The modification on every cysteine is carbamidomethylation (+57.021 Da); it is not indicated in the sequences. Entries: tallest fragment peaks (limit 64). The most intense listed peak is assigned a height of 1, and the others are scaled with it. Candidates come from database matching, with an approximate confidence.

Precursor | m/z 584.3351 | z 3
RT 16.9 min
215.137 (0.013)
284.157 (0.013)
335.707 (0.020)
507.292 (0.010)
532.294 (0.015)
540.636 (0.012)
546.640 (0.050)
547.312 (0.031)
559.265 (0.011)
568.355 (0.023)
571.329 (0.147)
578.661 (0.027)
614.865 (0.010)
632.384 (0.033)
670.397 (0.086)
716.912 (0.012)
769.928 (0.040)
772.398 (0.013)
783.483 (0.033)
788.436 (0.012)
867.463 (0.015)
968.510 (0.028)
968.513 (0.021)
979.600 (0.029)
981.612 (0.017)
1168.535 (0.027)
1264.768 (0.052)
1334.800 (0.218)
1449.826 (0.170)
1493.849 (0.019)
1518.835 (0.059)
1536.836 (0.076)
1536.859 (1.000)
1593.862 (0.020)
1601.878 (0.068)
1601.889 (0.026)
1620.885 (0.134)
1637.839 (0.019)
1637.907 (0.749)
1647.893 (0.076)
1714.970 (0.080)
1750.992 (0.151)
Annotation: 571.329 -> y5+; 670.397 -> y6+; 335.707 -> y6++; 783.483 -> y7+; 979.600 -> y9+; 568.355 -> y10++; 632.384 -> y11++; 1334.800 -> y12+; 1449.826 -> y13+; 1536.859 -> y14+; 1637.907 -> y15+; 546.640 -> y15+++; 215.137 -> b2+; 772.398 -> b7+; 968.513 -> b9+; 1518.835 -> y14-H2O+; 1620.885 -> y15-NH3+; 284.157 -> b3-H2O+; 532.294 -> b10-H2O++; 578.661 -> p-NH3+++; 1750.992 -> p+
Peptide: ITSDAQRPVLVGNKPR - near certain
Explained intensity: 82%; Bonds covered: 10 of 15; Protein: TonB-dependent receptor (CCNA_03249, A0A0H3CBW4); Location: 720-735; Taxon: Caulobacter vibrioides

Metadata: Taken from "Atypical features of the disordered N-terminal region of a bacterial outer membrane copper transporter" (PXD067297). The sample is from Caulobacter vibrioides NA1000. Conditions of this sample: strain: NA1000; medium: PYE. Peptides were generated by digestion with trypsin. What were the spectra measured on? timsTOF Pro.